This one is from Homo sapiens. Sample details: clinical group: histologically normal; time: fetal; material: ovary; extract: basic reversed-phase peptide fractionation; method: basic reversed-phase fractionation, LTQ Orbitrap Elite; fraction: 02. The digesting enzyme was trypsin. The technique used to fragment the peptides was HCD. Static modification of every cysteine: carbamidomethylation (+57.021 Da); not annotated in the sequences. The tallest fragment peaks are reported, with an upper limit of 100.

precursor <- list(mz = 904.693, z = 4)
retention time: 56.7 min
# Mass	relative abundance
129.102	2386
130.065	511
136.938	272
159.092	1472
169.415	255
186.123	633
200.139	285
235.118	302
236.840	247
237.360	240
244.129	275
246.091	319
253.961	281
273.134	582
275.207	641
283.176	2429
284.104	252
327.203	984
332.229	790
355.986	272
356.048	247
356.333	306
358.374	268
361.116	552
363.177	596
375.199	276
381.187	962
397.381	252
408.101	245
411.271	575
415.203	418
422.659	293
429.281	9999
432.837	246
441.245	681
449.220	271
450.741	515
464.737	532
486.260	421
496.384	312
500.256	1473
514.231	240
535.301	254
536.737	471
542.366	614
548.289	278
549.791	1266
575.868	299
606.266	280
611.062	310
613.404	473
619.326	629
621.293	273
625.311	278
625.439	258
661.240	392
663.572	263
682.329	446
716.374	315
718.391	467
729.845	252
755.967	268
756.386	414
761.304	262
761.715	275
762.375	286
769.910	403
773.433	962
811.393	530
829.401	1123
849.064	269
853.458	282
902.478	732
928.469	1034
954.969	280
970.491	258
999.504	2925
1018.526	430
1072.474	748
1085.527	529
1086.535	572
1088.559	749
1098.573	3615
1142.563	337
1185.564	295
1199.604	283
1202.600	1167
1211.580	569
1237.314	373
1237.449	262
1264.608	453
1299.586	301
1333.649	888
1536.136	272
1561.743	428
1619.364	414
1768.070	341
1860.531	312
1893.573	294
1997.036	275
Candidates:
1) KDHPFGFVAVPTKNPDGTM(+15.99)NLMNWECAIPGKK	98%
Chemical formula: C161H247N43O46S3
Calculated monoisotopic mass: 3614.7473 Da
Intensity explained: 71%
Taxon: Homo sapiens
Interpreted peaks:
- y1-H2O+, 129.102
- Imm-W, 159.092
- int. GK, 186.123
- int. HP, 235.118
- b2+, 244.129
- int. MN, 246.091
- y2+, 275.207
- int. PGK, 283.176
- int. PTK, 327.203
- y3+, 332.229
- int. ECA, 361.116
- b3-H2O+, 363.177
- b3+, 381.187
- y4-H2O+, 411.271
- b7++, 415.203
- y4+, 429.281
- int. PTKN, 441.245
- int. PFGF, 449.220
- b8++, 464.737
- b9++, 500.256
- y5+, 542.366
- int. PFGFV, 548.289
- b10++, 549.791
- y6+, 613.404
- int. PFGFVA, 619.326
- b5+, 625.311
- b6+, 682.329
- b21+++, 761.715
- b14++, 769.910
- y7+, 773.433
- b7-H2O+, 811.393
- b7+, 829.401
- y8+, 902.478
- b8+, 928.469
- b9+, 999.504
- b20++, 1085.527
- y9+, 1088.559
- b10+, 1098.573
- y10-NH3+, 1185.564
- y10+, 1202.600
- b23++, 1264.608
- y11+, 1333.649